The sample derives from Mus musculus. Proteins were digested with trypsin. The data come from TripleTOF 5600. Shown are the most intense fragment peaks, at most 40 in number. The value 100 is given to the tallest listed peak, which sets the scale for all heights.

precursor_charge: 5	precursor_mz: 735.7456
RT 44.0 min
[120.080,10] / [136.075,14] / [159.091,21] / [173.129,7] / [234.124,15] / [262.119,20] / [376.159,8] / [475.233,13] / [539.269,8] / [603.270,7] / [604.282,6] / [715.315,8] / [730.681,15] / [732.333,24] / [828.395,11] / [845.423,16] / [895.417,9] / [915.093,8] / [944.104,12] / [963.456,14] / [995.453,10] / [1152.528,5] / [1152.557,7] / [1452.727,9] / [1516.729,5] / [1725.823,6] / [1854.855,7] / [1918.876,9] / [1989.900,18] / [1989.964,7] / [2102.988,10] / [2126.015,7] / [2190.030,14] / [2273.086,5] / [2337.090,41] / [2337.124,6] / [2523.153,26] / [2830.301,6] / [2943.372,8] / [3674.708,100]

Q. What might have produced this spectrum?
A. NFNVEQISGYWFSIAEASDEREKIEEHGSM[+15.9949]R
Match confidence: 98%

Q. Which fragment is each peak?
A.
120.080 → imm. F
136.075 → imm. Y
159.091 → imm. W
234.124 → a2
262.119 → b2
376.159 → b3
475.233 → b4
539.269 → y5-CH4SO
603.270 → y5
604.282 → b5
715.315 → b6-NH3
730.681 → y19+++
732.333 → b6
828.395 → b7-NH3
845.423 → b7
895.417 → y15++
915.093 → y23+++
944.104 → y24+++
963.456 → y17-CH4SO++
995.453 → y17++
1152.528 → b10
1452.727 → y12-CH4SO
1516.729 → y12
1725.823 → y15-CH4SO
1918.876 → y16
1989.900 → y17
2102.988 → y18
2126.015 → y19-CH4SO
2190.030 → y19
2273.086 → y20-CH4SO
2337.090 → y20
2523.153 → y21
2830.301 → y24
2943.372 → b25
3674.708 → parent

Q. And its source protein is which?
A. Major urinary protein 21 (Mup21, Q80YX8), residues 28 to 58.

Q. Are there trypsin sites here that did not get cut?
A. Yes, 2: after R21 and K23.

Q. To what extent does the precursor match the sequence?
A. Error +4.7 ppm vs. calculated m/z 735.7421.

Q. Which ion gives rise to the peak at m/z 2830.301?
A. At m/z 2830.301: y24, corresponding to the last 24 residues (SGYWFSIAEASDEREKIEEHGSMR), charge 1+.